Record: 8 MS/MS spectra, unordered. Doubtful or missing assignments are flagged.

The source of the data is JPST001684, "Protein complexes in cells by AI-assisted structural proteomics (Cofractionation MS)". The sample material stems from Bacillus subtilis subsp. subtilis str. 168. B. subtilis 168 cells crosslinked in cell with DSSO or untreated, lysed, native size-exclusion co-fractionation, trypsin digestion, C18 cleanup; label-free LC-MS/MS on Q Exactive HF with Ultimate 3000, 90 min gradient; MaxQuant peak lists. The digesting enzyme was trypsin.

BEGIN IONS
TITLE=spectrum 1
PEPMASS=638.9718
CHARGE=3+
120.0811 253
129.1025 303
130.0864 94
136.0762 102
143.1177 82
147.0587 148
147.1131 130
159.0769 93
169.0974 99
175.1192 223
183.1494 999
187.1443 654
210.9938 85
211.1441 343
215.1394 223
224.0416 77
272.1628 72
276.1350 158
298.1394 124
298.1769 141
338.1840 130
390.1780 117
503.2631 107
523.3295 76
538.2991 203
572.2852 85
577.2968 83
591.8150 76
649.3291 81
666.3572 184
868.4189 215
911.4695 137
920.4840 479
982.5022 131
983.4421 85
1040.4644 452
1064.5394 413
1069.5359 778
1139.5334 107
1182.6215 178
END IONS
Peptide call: FQNLC[+71.0371]VVGDSDQSIYR (prob. 90%)
Neutral mass: 1913.894 Da
Annotated peaks: F immonium 120.0811, Y immonium 136.0762, y1 175.1192, b2 276.1350, y2 338.1840, b3 390.1780, b4 503.2631, y4 538.2991, y5-NH3 649.3291, y5 666.3572, y7 868.4189, y8 983.4421, y9 1040.4644, y10 1139.5334

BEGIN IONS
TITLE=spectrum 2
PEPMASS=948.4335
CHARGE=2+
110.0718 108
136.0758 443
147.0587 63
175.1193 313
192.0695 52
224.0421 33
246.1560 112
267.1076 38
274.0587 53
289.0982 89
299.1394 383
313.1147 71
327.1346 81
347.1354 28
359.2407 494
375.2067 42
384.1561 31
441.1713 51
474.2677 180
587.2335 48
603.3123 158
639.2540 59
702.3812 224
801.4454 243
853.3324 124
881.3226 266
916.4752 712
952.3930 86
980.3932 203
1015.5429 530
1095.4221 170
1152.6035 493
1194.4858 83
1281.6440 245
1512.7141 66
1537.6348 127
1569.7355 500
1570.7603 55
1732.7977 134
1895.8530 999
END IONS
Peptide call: YYGGC[+71.0371]EHVDVVEDIAR (prob. 90%)
Neutral mass: 1894.852 Da
Annotated peaks: H immonium 110.0718, Y immonium 136.0758, y1 175.1193, y2 246.1560, internal-EH 267.1076, internal-GGC[+71.0371] 289.0982, a2 299.1394, b2 327.1346, y3 359.2407, b3 384.1561, y4 474.2677, y5 603.3123, y6 702.3812, y7 801.4454, a7 853.3324, b7 881.3226, y8 916.4752, b8 980.3932, y9 1015.5429, b9 1095.4221, y10 1152.6035, b10 1194.4858, y11 1281.6440, y13 1512.7141, b13 1537.6348, y14 1569.7355, y15 1732.7977, precursor 1895.8530

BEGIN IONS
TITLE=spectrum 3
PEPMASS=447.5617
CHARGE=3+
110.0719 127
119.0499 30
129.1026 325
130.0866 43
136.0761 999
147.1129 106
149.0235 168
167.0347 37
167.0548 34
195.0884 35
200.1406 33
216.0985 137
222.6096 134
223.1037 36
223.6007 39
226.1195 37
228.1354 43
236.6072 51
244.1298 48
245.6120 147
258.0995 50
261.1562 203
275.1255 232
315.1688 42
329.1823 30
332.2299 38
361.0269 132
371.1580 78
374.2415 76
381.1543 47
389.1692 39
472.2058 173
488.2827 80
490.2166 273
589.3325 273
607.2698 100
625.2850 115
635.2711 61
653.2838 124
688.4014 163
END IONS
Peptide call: HHNTYVTNLNK (prob. 99%)
Modifications: none; Calculated mass: 1339.6633 Da; Neutral mass: 1339.663 Da
Annotated peaks: H immonium 110.0719, y1-H2O 129.1026, y1-NH3 130.0866, Y immonium 136.0761, y1 147.1129, b3²⁺ 195.0884, internal-NL-CO 200.1406, internal-NT 216.0985, internal-NL 228.1354, b4-H2O²⁺ 236.6072, y2-NH3 244.1298, b4²⁺ 245.6120, y2 261.1562, b2 275.1255, internal-VTN 315.1688, internal-TNL 329.1823, b3-H2O 371.1580, y3 374.2415, b3 389.1692, b4-H2O 472.2058, y4 488.2827, b4 490.2166, y5 589.3325, a5 625.2850, b5-H2O 635.2711, b5 653.2838, y6 688.4014

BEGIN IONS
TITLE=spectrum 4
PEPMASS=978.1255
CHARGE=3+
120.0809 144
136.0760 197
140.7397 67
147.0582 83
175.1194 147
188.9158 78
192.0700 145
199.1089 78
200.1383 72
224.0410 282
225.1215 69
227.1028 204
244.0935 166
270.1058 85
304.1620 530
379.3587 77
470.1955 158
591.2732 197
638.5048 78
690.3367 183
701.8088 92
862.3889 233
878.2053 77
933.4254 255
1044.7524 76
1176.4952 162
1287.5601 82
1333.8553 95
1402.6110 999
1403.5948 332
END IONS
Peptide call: LNQEGFQAEC[+71.0371]LIIPENEAGDVTADER (prob. 90%)
Neutral mass: 2931.355 Da
Annotated peaks: F immonium 120.0809, y1 175.1194, internal-PE-CO 199.1089, a2 200.1383, internal-PE 227.1028, internal-EN 244.0935, y2 304.1620, y5 591.2732, y6 690.3367, y13²⁺ 701.8088, y8 862.3889, y9 933.4254, b11-NH3 1287.5601, y13 1402.6110

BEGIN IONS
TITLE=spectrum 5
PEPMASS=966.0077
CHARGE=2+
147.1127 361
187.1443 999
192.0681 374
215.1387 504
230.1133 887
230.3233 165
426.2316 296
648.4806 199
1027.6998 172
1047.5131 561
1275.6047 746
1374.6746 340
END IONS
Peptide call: TITQLVDLNQEGSNTAVK (prob. 90%)
Modifications: none; Calculated mass: 1930.0007 Da; Neutral mass: 1930.001 Da
Annotated peaks: y1 147.1127, a2 187.1443, b2 215.1387, internal-TQ 230.1133, b4-H2O 426.2316, y10 1047.5131, y12 1275.6047, y13 1374.6746

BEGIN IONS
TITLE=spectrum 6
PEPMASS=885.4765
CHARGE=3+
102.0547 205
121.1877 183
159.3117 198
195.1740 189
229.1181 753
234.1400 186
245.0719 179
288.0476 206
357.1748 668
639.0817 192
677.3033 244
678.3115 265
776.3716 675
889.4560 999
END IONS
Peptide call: LDQILEGKLDEVVEALIVEDQASK (prob. 60%)
Neutral mass: 2653.408 Da
Annotated peaks: E immonium 102.0547, b2 229.1181, y2 234.1400, b3 357.1748, y6 677.3033, y7 776.3716, y8 889.4560

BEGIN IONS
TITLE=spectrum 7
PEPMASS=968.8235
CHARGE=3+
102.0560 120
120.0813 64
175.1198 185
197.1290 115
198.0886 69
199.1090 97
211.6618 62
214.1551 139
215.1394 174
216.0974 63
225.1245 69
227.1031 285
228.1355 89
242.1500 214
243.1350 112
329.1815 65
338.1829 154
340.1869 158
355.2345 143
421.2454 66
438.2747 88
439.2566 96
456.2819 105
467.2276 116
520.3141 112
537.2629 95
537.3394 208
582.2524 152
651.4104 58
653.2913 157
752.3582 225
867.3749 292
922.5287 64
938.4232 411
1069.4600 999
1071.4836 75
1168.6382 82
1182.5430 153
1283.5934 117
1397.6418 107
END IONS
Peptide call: QLLTVLEIEEPELNTIMADVADEYR (prob. 99%)
Modifications: none; Calculated mass: 2903.4474 Da; Neutral mass: 2903.449 Da
Annotated peaks: E immonium 102.0560, y1 175.1198, internal-LT-H2O 197.1290, internal-NT-H2O 198.0886, internal-EP-CO 199.1090, a2 214.1551, internal-LT 215.1394, internal-NT 216.0974, b2-NH3 225.1245, internal-EP 227.1031, internal-LN 228.1355, b2 242.1500, internal-LE 243.1350, internal-LNT 329.1815, y2 338.1829, internal-PEL 340.1869, b3 355.2345, b4-H2O 438.2747, b4-NH3 439.2566, b4 456.2819, y3 467.2276, b5-H2O 537.3394, y4 582.2524, b6-NH3 651.4104, y5 653.2913, y6 752.3582, y7 867.3749, y8 938.4232, y9 1069.4600, b10 1168.6382, y10 1182.5430, y11 1283.5934, y12 1397.6418

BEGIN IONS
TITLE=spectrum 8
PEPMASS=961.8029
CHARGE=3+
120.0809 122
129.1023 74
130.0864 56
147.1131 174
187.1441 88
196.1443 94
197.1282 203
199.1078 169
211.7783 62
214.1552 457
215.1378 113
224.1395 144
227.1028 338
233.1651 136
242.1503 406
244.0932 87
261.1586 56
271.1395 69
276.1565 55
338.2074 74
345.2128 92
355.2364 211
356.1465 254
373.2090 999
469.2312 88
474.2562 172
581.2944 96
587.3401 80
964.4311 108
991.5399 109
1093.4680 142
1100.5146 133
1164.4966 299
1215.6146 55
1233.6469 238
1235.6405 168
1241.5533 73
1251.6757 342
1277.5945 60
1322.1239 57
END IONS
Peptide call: QLLQDLGREPTPEEIAEDM[Oxidation]DLTPEK (prob. 99%)
Modifications: oxidation on M19; Calculated mass: 2882.3855 Da; Neutral mass: 2882.387 Da
Annotated peaks: y1-H2O 129.1023, y1-NH3 130.0864, y1 147.1131, internal-LT-CO 187.1441, internal-LT-H2O 197.1282, internal-PT 199.1078, a2 214.1552, internal-LT 215.1378, b2-H2O 224.1395, internal-EP 227.1028, b2 242.1503, internal-QD 244.0932, y2 276.1565, b3-NH3 338.2074, b3 355.2364, internal-PEE 356.1465, y3 373.2090, internal-PEEI 469.2312, y4 474.2562, b5-NH3 581.2944, y5 587.3401, y8 964.4311, y9 1093.4680, y10-CH4SO 1100.5146, b11 1251.6757, y11 1277.5945